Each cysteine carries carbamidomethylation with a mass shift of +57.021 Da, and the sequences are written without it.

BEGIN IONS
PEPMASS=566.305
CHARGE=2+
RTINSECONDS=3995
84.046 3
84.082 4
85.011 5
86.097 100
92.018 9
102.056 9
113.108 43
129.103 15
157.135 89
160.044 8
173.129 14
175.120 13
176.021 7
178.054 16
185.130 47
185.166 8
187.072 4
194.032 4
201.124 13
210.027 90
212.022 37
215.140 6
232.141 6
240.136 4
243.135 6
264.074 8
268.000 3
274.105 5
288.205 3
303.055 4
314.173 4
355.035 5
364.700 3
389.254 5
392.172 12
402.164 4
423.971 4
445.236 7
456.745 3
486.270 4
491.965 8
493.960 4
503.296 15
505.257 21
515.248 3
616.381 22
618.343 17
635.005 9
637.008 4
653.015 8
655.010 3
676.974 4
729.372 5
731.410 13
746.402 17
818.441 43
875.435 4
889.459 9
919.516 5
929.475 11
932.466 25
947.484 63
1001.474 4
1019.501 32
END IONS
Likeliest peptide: ALESDLNTIR (firm)
Formula: C47H82N14O18
Calculated mass: 1130.5932 Da
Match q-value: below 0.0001
Fragment assignments: y1 +R 175.120, y2 +I 288.205, y3 +T 389.254, y4 +N 503.296, y5 +L 616.381, y6 +D 731.410, y7 +S 818.441, y8 +E 947.484, b2 +AL 185.130, b3 +E 314.173, y4-NH3 486.270, y8-H2O 929.475, a2 157.135, int. TI 215.140, int. LE 243.135, imm(E-H2O) 84.046, imm(L/I) 86.097, imm(E) 102.056
Apparently also in the isolation window: ISGEQILCGR, charge 2, m/z 566.79; its peaks: b2 201.124, y2 232.141, y3 392.172, y4 505.257, b5 515.248, y5 618.343, y6 746.402, y8 932.466, y9 1019.501

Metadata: The proteins underwent trypsin digestion. Measurements were performed with Q Exactive as the instrument.